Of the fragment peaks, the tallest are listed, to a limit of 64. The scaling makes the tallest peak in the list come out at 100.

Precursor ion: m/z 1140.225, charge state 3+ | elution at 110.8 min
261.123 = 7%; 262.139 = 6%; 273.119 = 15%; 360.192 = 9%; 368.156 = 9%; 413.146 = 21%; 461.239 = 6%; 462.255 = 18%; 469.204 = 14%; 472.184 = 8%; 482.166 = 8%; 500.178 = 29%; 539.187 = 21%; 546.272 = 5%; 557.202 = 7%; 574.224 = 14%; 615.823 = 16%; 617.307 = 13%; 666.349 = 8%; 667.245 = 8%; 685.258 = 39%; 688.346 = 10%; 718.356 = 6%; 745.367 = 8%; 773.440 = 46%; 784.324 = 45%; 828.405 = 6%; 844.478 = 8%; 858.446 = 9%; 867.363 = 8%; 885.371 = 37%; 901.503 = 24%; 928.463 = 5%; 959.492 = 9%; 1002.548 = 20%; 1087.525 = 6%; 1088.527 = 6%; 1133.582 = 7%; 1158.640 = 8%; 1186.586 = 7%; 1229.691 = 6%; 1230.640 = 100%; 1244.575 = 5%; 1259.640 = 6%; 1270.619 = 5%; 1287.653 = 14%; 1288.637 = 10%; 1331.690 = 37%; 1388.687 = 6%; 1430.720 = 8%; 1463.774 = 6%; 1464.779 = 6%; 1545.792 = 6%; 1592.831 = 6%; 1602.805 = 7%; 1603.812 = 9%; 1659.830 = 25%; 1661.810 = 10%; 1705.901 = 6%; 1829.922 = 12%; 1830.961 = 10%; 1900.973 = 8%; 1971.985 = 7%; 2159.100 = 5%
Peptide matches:
1. (pyro)-QQQTSDWGAAELSEAQLEYAASDVLYLHALK: 60%
2. anything else: 40%
Measured neutral mass: 3417.653 Da
Fragment ions:
  1158.640 y10
  1229.691 y11 +A
  1463.774 y13 +YA
  1592.831 y14 +E
  1705.901 y15 +L
  368.156 b3 +(pyro)-QQQ
  469.204 b4 +T
  1464.779 y13 13C

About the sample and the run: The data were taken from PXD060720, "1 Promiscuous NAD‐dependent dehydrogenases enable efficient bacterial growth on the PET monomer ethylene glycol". Sample from Paracoccus denitrificans SD1. Sample conditions: material: cells. Enzyme used for proteolysis: trypsin. Fragmentation was carried out by HCD, with Orbitrap Exploris 480 as the instrument.